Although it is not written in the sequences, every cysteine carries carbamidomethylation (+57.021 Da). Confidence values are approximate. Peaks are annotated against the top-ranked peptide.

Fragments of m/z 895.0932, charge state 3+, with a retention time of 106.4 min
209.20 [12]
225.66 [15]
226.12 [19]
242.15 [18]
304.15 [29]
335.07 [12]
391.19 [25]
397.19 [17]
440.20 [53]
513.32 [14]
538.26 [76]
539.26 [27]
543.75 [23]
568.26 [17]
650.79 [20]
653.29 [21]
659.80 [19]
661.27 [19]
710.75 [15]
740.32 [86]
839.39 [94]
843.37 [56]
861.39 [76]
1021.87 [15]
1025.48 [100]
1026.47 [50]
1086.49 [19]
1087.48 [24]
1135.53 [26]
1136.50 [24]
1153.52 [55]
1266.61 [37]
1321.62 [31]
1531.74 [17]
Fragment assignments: 391.19 -> y3 +SER | 538.26 -> y4 +F | 653.29 -> y5 +D | 740.32 -> y6 +S | 839.39 -> y7 +V | 1153.52 -> y9 +QW | 1266.61 -> y10 +I | 661.27 -> b5 | 861.39 -> b7 +TV | 1086.49 -> b10 +PAG | 543.75 -> b10++ | 659.80 -> b12++ +MT | 1136.50 -> y9-NH3 | 568.26 -> y9-H2O++ | 843.37 -> b7-H2O | 650.79 -> b12-H2O++ | 226.12 -> int PAG | 242.15 -> int IQ
Shortlist:
  SWSHYTVPAGMTVIQWVSDFSER, probability 0.99
Mods: none
Chemical formula: C122H175N31O36S
Mass error: +1.5 ppm
Intensity explained: 61%
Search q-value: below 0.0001
From protein: Cytoplasmic dynein 1 heavy chain 1 (DYNC1H1, Q14204)
Precursor neutral mass: 2682.258 Da

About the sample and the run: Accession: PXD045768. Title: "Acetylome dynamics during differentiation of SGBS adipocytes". The sample originates from Homo sapiens. Experimental condition: strain: SGBS; material: differentiating adipocytes (cells); treatment: adipogenic differentiation; extract: acetyl-lysine immunoaffinity enriched peptides. Peptides were produced with trypsin as the protease. Instrument | Q Exactive HF.